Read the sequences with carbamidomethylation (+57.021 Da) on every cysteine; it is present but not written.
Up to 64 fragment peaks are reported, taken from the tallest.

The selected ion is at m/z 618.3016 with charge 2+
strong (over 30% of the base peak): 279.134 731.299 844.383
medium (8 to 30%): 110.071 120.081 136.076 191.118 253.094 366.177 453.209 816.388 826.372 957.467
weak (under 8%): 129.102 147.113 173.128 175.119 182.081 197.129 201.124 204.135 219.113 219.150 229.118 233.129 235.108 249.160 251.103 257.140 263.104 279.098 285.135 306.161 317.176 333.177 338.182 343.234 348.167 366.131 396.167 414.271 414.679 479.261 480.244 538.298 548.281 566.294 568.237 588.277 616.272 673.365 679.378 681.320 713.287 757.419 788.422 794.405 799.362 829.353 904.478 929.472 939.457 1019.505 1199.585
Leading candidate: YDSIHDILPY (prob. 99%)
Modifications: none
Theoretical neutral mass: 1234.5870 Da
Bonds covered: 7 of 9
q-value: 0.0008
Precursor neutral mass: 1234.589 Da
Stretches of unproven order: Y1-D2, I4-H5
Peak labels: 182.081: y1 | 279.134: y2 | 479.261: y8^2 | 279.098: b2 | 366.131: b3 | 616.272: b5 | 731.299: b6 | 844.383: b7 | 957.467: b8 | 713.287: b6-H2O | 826.372: b7-H2O | 939.457: b8-H2O | 251.103: a2 | 588.277: a5 | 816.388: a7 | 929.472: a8 | 173.128: SI-CO internal | 201.124: SI internal | 229.118: DI internal | 253.094: HD internal | 338.182: SIH internal | 366.177: IHD internal | 453.209: DSIH internal | 110.071: immonium H | 136.076: immonium Y

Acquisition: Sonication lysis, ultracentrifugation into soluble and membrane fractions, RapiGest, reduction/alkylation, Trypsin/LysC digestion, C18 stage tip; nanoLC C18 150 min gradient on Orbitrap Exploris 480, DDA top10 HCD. Digestion was done with trypsin. Mass spectrometer: Orbitrap Exploris 480.